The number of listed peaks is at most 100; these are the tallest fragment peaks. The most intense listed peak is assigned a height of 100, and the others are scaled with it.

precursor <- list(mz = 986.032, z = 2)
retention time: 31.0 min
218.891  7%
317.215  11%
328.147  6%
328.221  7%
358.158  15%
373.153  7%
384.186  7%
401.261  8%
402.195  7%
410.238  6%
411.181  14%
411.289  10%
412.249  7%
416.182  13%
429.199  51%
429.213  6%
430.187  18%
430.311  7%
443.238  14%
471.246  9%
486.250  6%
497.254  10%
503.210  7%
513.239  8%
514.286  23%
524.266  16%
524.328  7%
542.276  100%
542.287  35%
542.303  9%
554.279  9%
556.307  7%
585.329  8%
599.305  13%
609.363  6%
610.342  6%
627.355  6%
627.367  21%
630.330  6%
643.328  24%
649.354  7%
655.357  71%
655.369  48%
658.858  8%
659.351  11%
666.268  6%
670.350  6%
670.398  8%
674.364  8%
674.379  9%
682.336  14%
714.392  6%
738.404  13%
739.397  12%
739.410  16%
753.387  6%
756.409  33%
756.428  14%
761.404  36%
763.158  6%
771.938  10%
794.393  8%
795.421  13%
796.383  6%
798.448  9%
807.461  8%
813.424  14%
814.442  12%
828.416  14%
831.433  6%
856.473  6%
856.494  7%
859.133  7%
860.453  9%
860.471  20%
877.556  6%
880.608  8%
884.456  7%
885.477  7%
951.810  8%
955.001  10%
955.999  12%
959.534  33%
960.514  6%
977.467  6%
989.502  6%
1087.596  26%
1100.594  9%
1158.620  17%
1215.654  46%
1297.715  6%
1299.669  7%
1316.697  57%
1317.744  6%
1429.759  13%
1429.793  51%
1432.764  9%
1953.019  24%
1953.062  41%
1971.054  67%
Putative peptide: EDIAILTGAQVVSEDIGIK (about even, 50%); alternatively EDIAILTGAQVVSEDLGIK (about even, 50%)
Measured neutral mass: 1970.049 Da
Ion assignments (first sequence):
mz,ion
317.215,y3
674.379,y6
761.404,y7
860.471,y8
959.534,y9
1087.596,y10
1158.620,y11
1215.654,y12
1316.697,y13
658.858,y13²⁺
1429.793,y14
771.938,y15²⁺
807.461,y16²⁺
358.158,b3
429.199,b4
542.287,b5
655.369,b6
756.409,b7
813.424,b8
884.456,b9
1297.715,b13
1299.669,y13-NH3
798.448,y16-H2O²⁺
411.181,b4-H2O
524.266,b5-H2O
738.404,b7-H2O
795.421,b8-H2O
514.286,a5
627.367,a6
856.473,a9
1971.054,precursor
328.221,int(ILT)

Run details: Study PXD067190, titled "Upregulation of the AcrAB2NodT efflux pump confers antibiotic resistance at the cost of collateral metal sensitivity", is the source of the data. The sample is from Caulobacter vibrioides. The study asks what physiological cost comes from constitutive upregulation of the AcrAB2NodT efflux pump in a Caulobacter vibrioides tipR deletion mutant, which is sensitive to copper and other transition metals. Whole-cell proteomes of exponential-phase cultures, treated with copper for one hour, were analysed by LC-MS/MS. Digestion: trypsin. Data were collected on timsTOF Pro.